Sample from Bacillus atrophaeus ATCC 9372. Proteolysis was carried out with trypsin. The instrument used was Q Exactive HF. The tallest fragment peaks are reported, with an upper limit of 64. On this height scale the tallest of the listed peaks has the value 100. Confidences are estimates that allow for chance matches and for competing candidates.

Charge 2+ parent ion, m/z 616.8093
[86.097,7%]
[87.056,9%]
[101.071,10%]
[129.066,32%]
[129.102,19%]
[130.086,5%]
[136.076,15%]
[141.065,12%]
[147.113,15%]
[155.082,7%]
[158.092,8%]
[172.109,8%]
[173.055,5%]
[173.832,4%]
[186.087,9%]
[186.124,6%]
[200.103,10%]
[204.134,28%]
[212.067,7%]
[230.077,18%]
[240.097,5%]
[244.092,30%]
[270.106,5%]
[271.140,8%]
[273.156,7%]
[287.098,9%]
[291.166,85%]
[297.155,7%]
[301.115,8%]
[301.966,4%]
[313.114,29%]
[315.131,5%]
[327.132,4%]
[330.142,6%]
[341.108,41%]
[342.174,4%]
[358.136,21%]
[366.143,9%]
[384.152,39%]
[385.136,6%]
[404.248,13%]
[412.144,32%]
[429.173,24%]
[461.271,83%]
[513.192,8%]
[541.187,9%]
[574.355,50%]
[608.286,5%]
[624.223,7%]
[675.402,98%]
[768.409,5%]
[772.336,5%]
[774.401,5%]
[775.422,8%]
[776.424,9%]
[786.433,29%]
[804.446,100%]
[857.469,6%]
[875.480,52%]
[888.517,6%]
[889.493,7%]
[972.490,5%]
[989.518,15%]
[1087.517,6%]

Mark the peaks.
L/I immonium = 86.097; N immonium = 87.056; a2 = 101.071; b2 = 129.066; y1-18 = 129.102; y1-17 = 130.086; y1 = 147.113; int. NA-28 = 158.092; int. GD = 173.055; int. NA = 186.087; y2-18 = 186.124; y2 = 204.134; int. DN = 230.077; b3 = 244.092; y3-18 = 273.156; int. GDN = 287.098; y3 = 291.166; int. DNA = 301.115; int. NAE = 315.131; a4 = 330.142; b4-17 = 341.108; b4 = 358.136; y4 = 404.248; b5-17 = 412.144; b5 = 429.173; y5 = 461.271; b6-17 = 541.187; y6 = 574.355; y7 = 675.402; y8-18 = 786.433; y8 = 804.446; y9-18 = 857.469; y9 = 875.480; y10-17 = 972.490; y10 = 989.518; y11-17 = 1087.517

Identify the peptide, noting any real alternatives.
AGDNAETLGLSGK (99%)

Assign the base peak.
The signal at m/z 804.446 is annotated y8: the last 8 residues (ETLGLSGK), charge 1+.

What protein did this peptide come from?
Aconitate hydratase (BATR1942_07030, A0ABM5LX00), residues 833 to 845.

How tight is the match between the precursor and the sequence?
That is an error of -0.3 ppm, since the calculated m/z is 616.8095.